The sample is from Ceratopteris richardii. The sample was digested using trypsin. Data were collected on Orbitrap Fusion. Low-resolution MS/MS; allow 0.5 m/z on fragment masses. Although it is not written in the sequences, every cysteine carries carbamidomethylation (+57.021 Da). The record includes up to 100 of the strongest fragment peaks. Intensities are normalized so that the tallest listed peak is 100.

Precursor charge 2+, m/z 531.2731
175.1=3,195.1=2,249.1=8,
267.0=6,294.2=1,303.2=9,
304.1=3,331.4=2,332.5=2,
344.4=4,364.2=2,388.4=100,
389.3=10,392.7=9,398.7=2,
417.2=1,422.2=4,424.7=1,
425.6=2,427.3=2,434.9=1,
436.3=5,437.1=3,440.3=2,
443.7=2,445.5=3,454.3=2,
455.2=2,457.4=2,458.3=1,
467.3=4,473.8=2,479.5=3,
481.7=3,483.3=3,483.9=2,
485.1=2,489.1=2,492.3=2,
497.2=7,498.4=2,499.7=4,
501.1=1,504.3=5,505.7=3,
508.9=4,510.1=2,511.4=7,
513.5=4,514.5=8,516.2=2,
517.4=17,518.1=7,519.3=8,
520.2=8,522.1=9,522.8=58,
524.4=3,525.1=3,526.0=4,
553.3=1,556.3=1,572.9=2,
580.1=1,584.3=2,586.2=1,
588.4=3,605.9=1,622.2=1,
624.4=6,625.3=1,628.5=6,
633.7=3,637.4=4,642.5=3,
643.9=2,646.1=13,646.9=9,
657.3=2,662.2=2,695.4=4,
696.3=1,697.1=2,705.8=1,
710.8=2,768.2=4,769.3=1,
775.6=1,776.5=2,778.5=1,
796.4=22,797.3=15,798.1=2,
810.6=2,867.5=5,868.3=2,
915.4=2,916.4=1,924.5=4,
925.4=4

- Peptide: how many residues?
  Number of residues: 10.

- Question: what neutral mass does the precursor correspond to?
  Taking the proton mass 1.00728 off the m/z and then multiplying by 2 gives 1060.532 Da.

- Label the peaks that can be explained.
  422.2 y3, 695.4 y6, 796.4 y7, 867.5 y8, 924.5 y9, 249.1 b3-NH3, 436.3 b5-H2O, 522.1 p-H2O++, 696.3 y6 iso1, 797.3 y7 iso1, 868.3 y8 iso1

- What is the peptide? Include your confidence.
  HGATSVSQFK
Chance of being right: 0.99

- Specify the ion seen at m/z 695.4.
  Ion y6 is the peak at m/z 695.4: the last 6 residues (SVSQFK), charge 1+.